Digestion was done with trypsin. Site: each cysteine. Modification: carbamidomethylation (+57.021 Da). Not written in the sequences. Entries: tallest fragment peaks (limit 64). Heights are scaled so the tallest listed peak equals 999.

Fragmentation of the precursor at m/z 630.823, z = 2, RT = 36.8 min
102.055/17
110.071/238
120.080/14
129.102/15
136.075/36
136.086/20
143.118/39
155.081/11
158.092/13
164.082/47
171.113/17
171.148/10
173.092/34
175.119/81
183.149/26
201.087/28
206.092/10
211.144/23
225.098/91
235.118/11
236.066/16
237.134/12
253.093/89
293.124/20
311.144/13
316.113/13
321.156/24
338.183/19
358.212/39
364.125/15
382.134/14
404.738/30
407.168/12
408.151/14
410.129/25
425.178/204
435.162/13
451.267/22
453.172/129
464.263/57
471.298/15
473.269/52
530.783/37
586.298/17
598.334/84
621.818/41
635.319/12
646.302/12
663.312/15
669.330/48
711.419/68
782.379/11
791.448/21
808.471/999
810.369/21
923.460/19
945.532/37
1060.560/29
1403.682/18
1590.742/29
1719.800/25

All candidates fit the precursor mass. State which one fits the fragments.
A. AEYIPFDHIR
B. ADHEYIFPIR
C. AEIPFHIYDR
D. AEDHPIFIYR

Option D: AEDHPIFIYR. Matched b and y ions by option: 4 for A, 4 for B, 4 for C and 16 for D.

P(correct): 0.99
Interpreted peaks:
102.06 imm E
110.07 imm H
120.08 imm F
136.08 imm Y
158.09 y1-NH3
173.09 a2
175.12 y1
183.15 internal PI-CO
201.09 b2
211.14 internal PI
225.10 internal DH-CO
235.12 internal HP
253.09 internal DH
316.11 b3
321.16 y2-NH3
338.18 y2
358.21 internal PIF
364.13 internal EDH-H2O
382.13 internal EDH
404.74 y6^2
425.18 a4
435.16 b4-H2O
451.27 y3
453.17 b4
471.30 internal PIFI
473.27 y7^2
530.78 y8^2
586.30 y9-H2O^2
598.33 y4
621.82 p-H2O^2
635.32 a6
663.31 b6
711.42 y5
791.45 y6-NH3
808.47 y6
923.46 b8
945.53 y7
1060.56 y8